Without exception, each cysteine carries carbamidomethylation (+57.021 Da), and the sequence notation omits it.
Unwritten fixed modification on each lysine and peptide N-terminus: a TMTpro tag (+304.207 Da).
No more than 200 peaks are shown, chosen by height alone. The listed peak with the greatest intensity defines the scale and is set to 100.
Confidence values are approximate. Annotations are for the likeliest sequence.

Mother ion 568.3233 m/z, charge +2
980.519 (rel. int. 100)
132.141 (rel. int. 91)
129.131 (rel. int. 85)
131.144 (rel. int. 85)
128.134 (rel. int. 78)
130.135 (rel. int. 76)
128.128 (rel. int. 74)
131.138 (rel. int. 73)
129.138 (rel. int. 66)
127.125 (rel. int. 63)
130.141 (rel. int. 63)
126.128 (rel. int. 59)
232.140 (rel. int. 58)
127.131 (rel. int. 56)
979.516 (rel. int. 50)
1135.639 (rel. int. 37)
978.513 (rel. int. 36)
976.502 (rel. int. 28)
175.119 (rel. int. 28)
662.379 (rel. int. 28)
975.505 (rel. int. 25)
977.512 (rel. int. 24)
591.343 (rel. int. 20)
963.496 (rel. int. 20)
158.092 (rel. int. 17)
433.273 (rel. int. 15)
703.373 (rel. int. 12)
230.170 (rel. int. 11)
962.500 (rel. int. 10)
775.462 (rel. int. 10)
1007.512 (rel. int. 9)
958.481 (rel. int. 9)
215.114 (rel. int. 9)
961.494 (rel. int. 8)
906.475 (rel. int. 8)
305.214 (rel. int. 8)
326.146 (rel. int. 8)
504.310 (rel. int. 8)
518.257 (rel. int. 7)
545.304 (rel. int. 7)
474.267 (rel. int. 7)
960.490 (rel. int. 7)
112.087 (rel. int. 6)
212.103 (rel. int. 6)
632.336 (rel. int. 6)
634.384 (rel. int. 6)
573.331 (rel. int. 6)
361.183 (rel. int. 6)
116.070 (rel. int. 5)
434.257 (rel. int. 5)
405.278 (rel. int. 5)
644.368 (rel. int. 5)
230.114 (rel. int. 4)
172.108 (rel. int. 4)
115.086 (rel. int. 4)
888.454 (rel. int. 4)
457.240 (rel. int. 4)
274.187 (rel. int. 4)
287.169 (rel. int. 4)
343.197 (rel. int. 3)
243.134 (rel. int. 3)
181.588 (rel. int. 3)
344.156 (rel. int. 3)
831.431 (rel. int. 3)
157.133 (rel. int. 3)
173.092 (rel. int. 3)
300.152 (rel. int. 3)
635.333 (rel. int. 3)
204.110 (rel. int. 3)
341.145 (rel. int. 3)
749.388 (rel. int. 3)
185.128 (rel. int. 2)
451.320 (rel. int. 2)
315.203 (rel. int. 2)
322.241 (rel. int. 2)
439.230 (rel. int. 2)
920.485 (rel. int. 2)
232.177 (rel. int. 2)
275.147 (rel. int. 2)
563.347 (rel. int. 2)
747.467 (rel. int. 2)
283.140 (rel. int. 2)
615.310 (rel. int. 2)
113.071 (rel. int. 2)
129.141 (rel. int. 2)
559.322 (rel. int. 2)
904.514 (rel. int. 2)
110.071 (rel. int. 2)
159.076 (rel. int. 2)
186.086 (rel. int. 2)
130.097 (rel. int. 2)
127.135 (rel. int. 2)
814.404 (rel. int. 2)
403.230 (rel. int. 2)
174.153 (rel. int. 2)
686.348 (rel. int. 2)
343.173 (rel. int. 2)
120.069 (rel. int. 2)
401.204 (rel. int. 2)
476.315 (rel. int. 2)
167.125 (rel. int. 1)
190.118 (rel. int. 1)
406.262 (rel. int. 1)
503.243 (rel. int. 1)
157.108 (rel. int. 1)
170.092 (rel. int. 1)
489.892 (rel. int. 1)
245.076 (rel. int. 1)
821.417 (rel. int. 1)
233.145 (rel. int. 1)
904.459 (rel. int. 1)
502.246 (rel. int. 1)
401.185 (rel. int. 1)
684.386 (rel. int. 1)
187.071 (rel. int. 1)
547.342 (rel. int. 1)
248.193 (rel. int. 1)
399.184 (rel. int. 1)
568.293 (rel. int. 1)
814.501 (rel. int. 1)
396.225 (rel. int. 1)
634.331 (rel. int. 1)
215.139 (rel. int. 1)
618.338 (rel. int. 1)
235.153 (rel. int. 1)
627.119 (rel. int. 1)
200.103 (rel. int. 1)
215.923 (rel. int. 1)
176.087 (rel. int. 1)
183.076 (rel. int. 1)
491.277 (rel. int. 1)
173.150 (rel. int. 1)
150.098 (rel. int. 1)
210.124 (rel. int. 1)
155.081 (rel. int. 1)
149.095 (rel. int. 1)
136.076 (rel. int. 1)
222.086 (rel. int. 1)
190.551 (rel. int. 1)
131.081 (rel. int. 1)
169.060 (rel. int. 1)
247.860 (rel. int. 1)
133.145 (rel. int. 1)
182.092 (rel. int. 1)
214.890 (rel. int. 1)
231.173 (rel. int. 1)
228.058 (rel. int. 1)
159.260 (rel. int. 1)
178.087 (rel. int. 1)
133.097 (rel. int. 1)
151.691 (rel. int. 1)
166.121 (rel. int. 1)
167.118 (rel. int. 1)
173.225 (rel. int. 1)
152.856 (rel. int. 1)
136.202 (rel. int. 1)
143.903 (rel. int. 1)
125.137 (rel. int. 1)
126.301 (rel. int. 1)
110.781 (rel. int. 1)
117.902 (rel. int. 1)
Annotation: y1 +R = 175.119, y2 +G = 232.140, y3 +E = 361.183, y4 +L = 474.267, y5 +A = 545.304, y6 +S = 632.336, y7 +A = 703.373, b1 +Q = 433.273, b2 +A = 504.310, b3 +S = 591.343, b4 +A = 662.379, b5 +L = 775.462, b6 +E = 904.514, y1-18 = 157.108, y1-17 = 158.092, y2-17 = 215.114, y3-18 = 343.173, y3-17 = 344.156, y4-17 = 457.240, y6-17 = 615.310, y7-17 = 686.348, b3-18 = 573.331, b4-18 = 644.368, a1 = 405.278, a2 = 476.315, a3 = 563.347, a4 = 634.384, a5 = 747.467, precursor-18^2 = 559.322, precursor = 1135.639, internal-ASA-18 = 212.103, internal-ASA = 230.114, internal-ASAL = 343.197, internal-SALE = 401.204, imm R-17 = 112.087, cleaved tag = 305.214, tag reporter = 126.128, tag reporter = 127.125, tag reporter = 127.131, tag reporter = 127.135, tag reporter = 128.128, tag reporter = 128.134, tag reporter = 129.131, tag reporter = 129.138, tag reporter = 129.141, tag reporter = 130.135, tag reporter = 130.141, tag reporter = 131.138, tag reporter = 131.144, tag reporter = 132.141, tag reporter = 133.145, y2 iso1 = 233.145
ID: QASALEGR 99%
Modified residues: only the fixed ones
Chemical formula: C41[13C]7H83N13[15N]2O16
Backbone bonds with an ion: 7 of 7
Order taken from the database: none

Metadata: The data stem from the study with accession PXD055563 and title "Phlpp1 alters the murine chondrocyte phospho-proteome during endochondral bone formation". Sample source (organism): Mus musculus. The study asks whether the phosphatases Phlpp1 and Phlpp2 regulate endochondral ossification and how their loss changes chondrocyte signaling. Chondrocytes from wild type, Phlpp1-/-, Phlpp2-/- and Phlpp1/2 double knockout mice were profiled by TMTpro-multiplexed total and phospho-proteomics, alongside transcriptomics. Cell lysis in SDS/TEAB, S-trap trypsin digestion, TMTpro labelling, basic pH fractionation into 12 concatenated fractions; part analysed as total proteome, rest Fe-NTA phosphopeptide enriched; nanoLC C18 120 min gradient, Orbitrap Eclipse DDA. Recorded for this sample: material: chondrocytes; extract: total protein (unenriched); fraction: 06. The proteins were cleaved with trypsin.